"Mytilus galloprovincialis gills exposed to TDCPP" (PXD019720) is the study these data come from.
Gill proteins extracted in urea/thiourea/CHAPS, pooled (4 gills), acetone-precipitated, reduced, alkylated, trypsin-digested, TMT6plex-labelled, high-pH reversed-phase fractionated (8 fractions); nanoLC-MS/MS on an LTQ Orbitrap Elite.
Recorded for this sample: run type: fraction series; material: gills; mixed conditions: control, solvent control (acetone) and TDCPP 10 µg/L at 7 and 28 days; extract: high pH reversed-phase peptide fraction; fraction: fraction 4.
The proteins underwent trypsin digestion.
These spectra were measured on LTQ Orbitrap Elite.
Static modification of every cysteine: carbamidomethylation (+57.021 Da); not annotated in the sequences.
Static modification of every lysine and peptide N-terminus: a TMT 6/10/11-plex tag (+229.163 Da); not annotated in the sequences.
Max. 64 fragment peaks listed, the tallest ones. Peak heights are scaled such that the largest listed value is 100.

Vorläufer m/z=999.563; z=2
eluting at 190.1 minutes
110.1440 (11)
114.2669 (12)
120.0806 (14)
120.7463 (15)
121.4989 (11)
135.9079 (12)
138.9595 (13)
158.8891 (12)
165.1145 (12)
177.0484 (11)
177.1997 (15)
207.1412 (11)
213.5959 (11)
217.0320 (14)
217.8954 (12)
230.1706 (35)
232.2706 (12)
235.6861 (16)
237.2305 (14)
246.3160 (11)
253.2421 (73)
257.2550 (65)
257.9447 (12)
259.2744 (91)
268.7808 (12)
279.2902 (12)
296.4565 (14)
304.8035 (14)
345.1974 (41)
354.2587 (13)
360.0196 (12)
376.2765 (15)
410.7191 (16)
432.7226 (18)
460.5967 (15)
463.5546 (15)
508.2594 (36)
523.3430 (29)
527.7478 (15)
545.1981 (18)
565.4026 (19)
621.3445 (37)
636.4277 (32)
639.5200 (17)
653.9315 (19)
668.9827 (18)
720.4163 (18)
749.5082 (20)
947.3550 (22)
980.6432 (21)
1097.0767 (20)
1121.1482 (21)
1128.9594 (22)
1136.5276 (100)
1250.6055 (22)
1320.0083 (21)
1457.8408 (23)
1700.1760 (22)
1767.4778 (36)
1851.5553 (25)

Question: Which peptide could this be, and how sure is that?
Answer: DYIVEDGDIILFK, 99%

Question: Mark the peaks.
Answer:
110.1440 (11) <unassigned>
114.2669 (12) <unassigned>
120.0806 (14) <immonium F>
120.7463 (15) <unassigned>
121.4989 (11) <unassigned>
135.9079 (12) <unassigned>
138.9595 (13) <unassigned>
158.8891 (12) <unassigned>
165.1145 (12) <unassigned>
177.0484 (11) <unassigned>
177.1997 (15) <unassigned>
207.1412 (11) <unassigned>
213.5959 (11) <unassigned>
217.0320 (14) <unassigned>
217.8954 (12) <unassigned>
230.1706 (35) <cleaved tag>
232.2706 (12) <unassigned>
235.6861 (16) <unassigned>
237.2305 (14) <unassigned>
246.3160 (11) <unassigned>
253.2421 (73) <unassigned>
257.2550 (65) <unassigned>
257.9447 (12) <unassigned>
259.2744 (91) <unassigned>
268.7808 (12) <unassigned>
279.2902 (12) <unassigned>
296.4565 (14) <unassigned>
304.8035 (14) <unassigned>
345.1974 (41) <b1>
354.2587 (13) <unassigned>
360.0196 (12) <unassigned>
376.2765 (15) <y1>
410.7191 (16) <unassigned>
432.7226 (18) <unassigned>
460.5967 (15) <unassigned>
463.5546 (15) <unassigned>
508.2594 (36) <b2>
523.3430 (29) <y2>
527.7478 (15) <unassigned>
545.1981 (18) <unassigned>
565.4026 (19) <unassigned>
621.3445 (37) <b3>
636.4277 (32) <y3>
639.5200 (17) <unassigned>
653.9315 (19) <unassigned>
668.9827 (18) <unassigned>
720.4163 (18) <b4>
749.5082 (20) <y4>
947.3550 (22) <unassigned>
980.6432 (21) <unassigned>
1097.0767 (20) <unassigned>
1121.1482 (21) <unassigned>
1128.9594 (22) <unassigned>
1136.5276 (100) <b8>
1250.6055 (22) <unassigned>
1320.0083 (21) <unassigned>
1457.8408 (23) <unassigned>
1700.1760 (22) <unassigned>
1767.4778 (36) <unassigned>
1851.5553 (25) <unassigned>

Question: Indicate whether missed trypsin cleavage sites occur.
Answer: Count: 0.

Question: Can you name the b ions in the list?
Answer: b1, b2, b3, b4 and b8.

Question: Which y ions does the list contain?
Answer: y1, y2, y3 and y4.